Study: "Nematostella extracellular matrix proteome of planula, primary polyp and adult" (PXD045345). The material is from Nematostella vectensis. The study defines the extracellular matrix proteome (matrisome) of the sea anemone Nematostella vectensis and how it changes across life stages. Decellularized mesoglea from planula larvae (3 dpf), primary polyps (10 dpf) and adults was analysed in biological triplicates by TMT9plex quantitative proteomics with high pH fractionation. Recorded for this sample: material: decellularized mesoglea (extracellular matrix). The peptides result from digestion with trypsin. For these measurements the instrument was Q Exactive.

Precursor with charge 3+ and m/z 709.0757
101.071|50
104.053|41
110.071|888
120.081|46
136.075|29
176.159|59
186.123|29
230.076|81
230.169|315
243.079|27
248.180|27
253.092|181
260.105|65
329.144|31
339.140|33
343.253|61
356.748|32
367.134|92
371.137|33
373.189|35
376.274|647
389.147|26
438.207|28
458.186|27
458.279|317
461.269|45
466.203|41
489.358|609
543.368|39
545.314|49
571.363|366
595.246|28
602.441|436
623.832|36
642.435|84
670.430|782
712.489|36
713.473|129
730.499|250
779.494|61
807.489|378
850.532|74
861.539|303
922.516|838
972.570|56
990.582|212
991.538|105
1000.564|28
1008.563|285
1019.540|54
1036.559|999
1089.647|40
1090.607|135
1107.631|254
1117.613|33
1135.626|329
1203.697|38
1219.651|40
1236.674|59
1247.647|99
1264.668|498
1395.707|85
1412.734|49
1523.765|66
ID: [TMT6plex]-IDLVHDNVEMQLLK[TMT6plex] (confident)
PTMs: a TMT 6/10/11-plex tag on the N-terminus and a TMT 6/10/11-plex tag on K14 | Precursor error: +1.6 ppm | Share of listed intensity explained: 92% | Bond coverage: 13 of 13 | Protein: Tektin (NEMVEDRAFT_v1g243989, A7SAK1) | Observed mass: 2124.205 Da | Residues the ladder does not order: none
Annotation:
1036.559  b7
110.071  Imm-H
922.516  b6
670.430  b4
376.274  y1
489.358  y2
1264.668  b9
602.441  y3
807.489  b5
571.363  b3
1135.626  b8
458.279  b2
230.169  tag ion
861.539  y5
1008.563  a7
1107.631  a8
730.499  y4
990.582  y6
253.092  int HD
713.473  y4-NH3
1247.647  b9-NH3
367.134  int HDN
1395.707  b10
642.435  a4
230.076  int DN
1523.765  b11
260.105  int MQ
779.494  a5
343.253  b1
1236.674  a9
972.570  y6-H2O
1019.540  b7-NH3
101.071  Imm-Q
466.203  int VHDN
104.053  Imm-M
1089.647  y7
543.368  a3
1203.697  y8
623.832  b9-H2O++
712.489  y4-H2O
373.189  int MQL
371.137  int EMQ-H2O
1117.613  b8-H2O
329.144  int DNV
458.186  int DNVE
389.147  int EMQ